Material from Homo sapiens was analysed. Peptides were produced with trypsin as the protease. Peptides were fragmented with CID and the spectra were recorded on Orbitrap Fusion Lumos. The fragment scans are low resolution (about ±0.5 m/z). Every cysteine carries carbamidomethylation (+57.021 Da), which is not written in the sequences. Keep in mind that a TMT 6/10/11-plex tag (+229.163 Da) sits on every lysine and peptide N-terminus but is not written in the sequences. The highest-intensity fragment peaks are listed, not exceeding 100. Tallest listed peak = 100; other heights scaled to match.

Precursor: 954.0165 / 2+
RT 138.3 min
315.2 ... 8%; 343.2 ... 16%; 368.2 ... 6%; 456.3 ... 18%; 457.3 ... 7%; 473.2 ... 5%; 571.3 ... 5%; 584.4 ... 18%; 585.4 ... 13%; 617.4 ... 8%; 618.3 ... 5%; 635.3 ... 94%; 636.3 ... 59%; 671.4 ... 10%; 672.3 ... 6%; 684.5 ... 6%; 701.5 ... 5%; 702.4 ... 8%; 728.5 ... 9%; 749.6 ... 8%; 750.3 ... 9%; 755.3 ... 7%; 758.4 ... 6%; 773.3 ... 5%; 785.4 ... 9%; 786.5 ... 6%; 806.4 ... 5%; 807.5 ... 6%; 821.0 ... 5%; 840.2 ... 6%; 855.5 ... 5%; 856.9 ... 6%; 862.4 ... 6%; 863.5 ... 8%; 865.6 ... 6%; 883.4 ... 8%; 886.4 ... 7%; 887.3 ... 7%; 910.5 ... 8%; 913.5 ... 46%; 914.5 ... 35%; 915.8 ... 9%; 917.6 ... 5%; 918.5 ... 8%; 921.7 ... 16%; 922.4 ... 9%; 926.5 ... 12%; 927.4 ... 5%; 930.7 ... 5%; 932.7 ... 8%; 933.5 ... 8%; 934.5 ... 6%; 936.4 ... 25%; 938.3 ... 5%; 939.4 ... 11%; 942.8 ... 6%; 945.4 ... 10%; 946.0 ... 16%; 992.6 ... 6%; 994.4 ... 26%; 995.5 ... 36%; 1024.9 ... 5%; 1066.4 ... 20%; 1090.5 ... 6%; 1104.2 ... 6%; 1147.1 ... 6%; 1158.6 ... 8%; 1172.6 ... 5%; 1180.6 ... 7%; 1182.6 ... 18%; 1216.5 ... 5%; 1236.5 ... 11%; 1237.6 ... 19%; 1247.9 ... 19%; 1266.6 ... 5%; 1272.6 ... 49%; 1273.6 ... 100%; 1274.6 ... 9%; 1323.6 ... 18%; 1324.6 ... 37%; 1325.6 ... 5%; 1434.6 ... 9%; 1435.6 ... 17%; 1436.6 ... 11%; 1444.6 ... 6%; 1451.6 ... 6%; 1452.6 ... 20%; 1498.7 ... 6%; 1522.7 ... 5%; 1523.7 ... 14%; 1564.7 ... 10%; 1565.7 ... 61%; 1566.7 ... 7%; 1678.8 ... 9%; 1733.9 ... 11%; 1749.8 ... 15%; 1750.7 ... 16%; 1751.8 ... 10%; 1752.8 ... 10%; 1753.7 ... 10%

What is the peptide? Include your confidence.
1) ILQSGGQPFDYSPIR | very strong

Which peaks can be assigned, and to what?
  315.2 a1+
  343.2 b1+
  368.2 y3-NH3+
  456.3 b2+
  457.3 b2+ M+1
  584.4 b3+
  635.3 y5+
  671.4 b4+
  728.5 b5+
  750.3 y6+
  785.4 b6+
  913.5 b7+
  946.0 p-NH3++
  992.6 b8-H2O+
  994.4 y8+
  1236.5 y11+
  1272.6 b10+
  1323.6 y12+
  1434.6 y13-NH3+
  1435.6 b11+
  1436.6 b11+ M+1
  1451.6 y13+
  1522.7 b12+
  1564.7 y14+

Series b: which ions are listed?
b1, b2, b3, b4, b5, b6, b7, b10, b11 and b12.